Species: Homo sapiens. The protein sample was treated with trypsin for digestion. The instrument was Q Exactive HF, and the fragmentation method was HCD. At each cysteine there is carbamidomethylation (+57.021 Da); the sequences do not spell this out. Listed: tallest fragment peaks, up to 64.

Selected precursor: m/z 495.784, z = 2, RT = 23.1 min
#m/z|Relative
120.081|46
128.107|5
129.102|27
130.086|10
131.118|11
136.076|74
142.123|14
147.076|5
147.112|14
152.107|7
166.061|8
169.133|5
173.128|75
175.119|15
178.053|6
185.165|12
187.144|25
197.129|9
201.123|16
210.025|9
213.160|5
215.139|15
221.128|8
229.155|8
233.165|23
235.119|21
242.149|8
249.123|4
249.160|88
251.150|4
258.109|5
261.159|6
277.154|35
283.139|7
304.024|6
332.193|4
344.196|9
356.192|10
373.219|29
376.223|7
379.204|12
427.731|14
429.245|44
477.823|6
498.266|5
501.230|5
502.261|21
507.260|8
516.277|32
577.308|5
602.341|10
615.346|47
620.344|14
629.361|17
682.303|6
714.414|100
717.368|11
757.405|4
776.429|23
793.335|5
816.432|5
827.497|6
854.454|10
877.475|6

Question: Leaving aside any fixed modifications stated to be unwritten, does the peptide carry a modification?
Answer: No, there is none to report.

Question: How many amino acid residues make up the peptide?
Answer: Length: 9 residues.

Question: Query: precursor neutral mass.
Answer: 989.553 Da, calculated as (m/z − 1.00728) × 2.

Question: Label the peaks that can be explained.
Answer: 120.081 -> immonium F; 429.245 -> y4+; 516.277 -> y5+; 129.102 -> y1-H2O+; 187.144 -> a2+; 776.429 -> y7+; 629.361 -> y6+; 215.139 -> b2+; 147.112 -> y1+; 130.086 -> y1-NH3+; 197.129 -> b2-H2O+; 344.196 -> b3-H2O+; 283.139 -> int(PGQ); 877.475 -> y8+; 498.266 -> y5-H2O+; 332.193 -> y3+

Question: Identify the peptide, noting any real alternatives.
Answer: LTFISPGQK
Conf.: near certain
Lower-ranked matches: nothing close